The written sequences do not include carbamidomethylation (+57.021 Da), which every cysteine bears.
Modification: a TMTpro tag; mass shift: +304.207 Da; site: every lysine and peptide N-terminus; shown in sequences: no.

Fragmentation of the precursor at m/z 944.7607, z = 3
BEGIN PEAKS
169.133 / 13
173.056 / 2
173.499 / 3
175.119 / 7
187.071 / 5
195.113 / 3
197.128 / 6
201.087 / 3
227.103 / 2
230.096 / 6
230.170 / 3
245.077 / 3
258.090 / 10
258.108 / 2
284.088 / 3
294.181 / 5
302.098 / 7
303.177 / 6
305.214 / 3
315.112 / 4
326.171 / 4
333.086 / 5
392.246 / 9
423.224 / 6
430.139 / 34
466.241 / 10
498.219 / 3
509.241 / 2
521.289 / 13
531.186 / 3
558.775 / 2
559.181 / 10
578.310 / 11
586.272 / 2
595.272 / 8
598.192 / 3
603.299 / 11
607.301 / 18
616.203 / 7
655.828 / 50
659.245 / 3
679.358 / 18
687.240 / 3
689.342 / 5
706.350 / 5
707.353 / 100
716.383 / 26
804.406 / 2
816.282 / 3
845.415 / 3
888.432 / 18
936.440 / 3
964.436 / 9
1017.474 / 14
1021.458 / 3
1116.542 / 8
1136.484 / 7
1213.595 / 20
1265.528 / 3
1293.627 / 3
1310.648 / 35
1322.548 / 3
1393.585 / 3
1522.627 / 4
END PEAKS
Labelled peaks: 175.119 y1+, 303.177 y2+, 466.241 y3+, 603.299 y4+, 716.383 y5+, 888.432 y7+, 1017.474 y8+, 509.241 y8++, 1116.542 y9+, 558.775 y9++, 1213.595 y10+, 607.301 y10++, 1310.648 y11+, 655.828 y11++, 392.246 b1+, 521.289 b2+, 578.310 b3+, 707.353 b4+, 804.406 b5+, 964.436 b6+, 1021.458 b7+, 1136.484 b8+, 1265.528 b9+, 1322.548 b10+, 1393.585 b11+, 1522.627 b12+, 586.272 y4-NH3+, 1293.627 y11-NH3+, 689.342 b4-H2O+, 679.358 a4+, 936.440 a6+, 169.133 int(PV-CO), 173.056 int(GD), 187.071 int(EG), 195.113 int(PP), 197.128 int(PV), 201.087 int(AE), 227.103 int(EP), 230.096 int(PC-CO), 245.077 int(DE), 258.090 int(PC), 258.108 int(EGA), 284.088 int(GDE-H2O), 294.181 int(PPV), 302.098 int(GDE), 315.112 int(PCG), 326.171 int(PVE), 333.086 int(CGD), 423.224 int(EPPV), 430.139 int(PCGD), 498.219 int(PVEGD), 559.181 int(PCGDE), 595.272 int(PPVEGD), 616.203 int(PCGDEG), 305.214 cleaved tag
Sequence: SEGEPCGDEGAEPPVEGDIHYQR - 0.99
Mass error: -0.9 ppm | Explained intensity: 95% | Bonds covered: 21 of 22 | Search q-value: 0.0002 | Taxon: Rattus norvegicus | Precursor neutral mass: 2831.260 Da

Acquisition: The specimen is from Rattus norvegicus. Recorded for this sample: material: whole brain. The proteins were cleaved with trypsin. Mass spectrometer: Orbitrap Fusion. Fragmentation method: HCD.